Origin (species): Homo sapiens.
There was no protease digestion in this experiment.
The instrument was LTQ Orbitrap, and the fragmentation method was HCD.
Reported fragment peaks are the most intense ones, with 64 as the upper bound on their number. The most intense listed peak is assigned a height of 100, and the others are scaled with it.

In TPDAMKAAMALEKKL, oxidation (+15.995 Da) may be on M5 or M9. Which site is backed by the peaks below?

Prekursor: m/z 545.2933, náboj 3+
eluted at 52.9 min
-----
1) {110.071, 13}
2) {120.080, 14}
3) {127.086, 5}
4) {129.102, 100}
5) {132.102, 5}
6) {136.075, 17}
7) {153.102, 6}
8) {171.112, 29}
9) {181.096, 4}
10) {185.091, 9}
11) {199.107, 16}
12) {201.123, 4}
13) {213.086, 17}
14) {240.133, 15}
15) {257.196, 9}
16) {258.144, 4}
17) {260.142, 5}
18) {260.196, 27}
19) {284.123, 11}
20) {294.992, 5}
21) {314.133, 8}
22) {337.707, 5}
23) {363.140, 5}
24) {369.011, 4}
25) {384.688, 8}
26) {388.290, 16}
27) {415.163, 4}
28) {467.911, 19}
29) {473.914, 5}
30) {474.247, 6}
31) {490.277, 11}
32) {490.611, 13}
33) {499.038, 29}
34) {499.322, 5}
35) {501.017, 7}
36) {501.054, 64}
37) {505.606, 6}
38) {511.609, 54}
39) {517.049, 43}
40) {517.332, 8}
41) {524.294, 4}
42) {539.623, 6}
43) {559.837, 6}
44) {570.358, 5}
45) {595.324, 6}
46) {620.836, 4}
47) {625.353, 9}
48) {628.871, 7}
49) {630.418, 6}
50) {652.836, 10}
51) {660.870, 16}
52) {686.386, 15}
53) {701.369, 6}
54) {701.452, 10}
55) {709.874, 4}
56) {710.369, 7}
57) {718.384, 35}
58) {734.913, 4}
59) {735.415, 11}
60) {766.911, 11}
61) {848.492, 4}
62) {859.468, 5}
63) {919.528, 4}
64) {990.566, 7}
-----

site: M9 | peptide: TPDAMKAAM[Oxidation]ALEKKL. Ion evidence (y10++ at 559.837, y8 at 919.528 and y9 at 990.566) fits M9, not M5.

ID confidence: confident
Annotation: y14+++ = 511.61, y13++ = 718.38, a2 = 171.11, y2 = 260.20, b2 = 199.11, y12++ = 660.87, y3 = 388.29, y13-CH4SO++ = 686.39, y14++ = 766.91, int. PDA = 284.12, y6 = 701.45, y11++ = 625.35, b8-H2O++ = 384.69, b3 = 314.13, y4 = 517.33, y9 = 990.57, y12-CH4SO++ = 628.87, y5 = 630.42, y10++ = 559.84, p-NH3+++ = 539.62, y1 = 132.10, y4-H2O = 499.32, y8 = 919.53, y13-NH3++ = 709.87, y7 = 848.49, int. PDAM = 415.16, b2-H2O = 181.10, y14-CH4SO++ = 734.91